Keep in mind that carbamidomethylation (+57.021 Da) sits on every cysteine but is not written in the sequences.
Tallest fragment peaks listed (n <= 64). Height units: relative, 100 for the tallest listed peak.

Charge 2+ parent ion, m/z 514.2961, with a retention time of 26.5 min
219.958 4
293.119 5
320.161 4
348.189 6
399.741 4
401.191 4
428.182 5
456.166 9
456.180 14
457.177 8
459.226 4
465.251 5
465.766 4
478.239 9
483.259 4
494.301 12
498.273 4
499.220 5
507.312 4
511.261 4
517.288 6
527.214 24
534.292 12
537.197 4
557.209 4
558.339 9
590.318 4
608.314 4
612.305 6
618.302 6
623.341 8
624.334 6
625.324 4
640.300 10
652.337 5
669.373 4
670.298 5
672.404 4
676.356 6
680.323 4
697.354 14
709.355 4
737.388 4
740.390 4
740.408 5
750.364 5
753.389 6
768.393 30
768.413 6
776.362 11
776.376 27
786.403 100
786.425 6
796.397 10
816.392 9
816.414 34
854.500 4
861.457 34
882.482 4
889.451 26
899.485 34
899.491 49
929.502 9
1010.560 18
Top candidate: KIYEYALK (prob. 99%)
Formula: C50H78N10O13
Theoretical neutral mass: 1026.5750 Da
Bonds covered: 6 of 7
Observed mass: 1026.578 Da
Order not fixed by the main ion series: L7-K8
Fragment ions: {"internal-YAL": 348.189, "internal-YEY": 456.180, "y4+": 494.301, "internal-YEYA": 527.214, "b4+": 534.292, "y5+": 623.341, "b5-NH3+": 680.323, "b5+": 697.354, "b6+": 768.393, "y6+": 786.403, "y7+": 899.485}

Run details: Taxon: Chryseobacterium nematophagum. Experimental condition: material: culture supernatant (secreted proteins); genotype: wild type; time: overnight culture; extract: TCA precipitation. Protease used: trypsin. Measurements were performed with timsTOF HT as the instrument.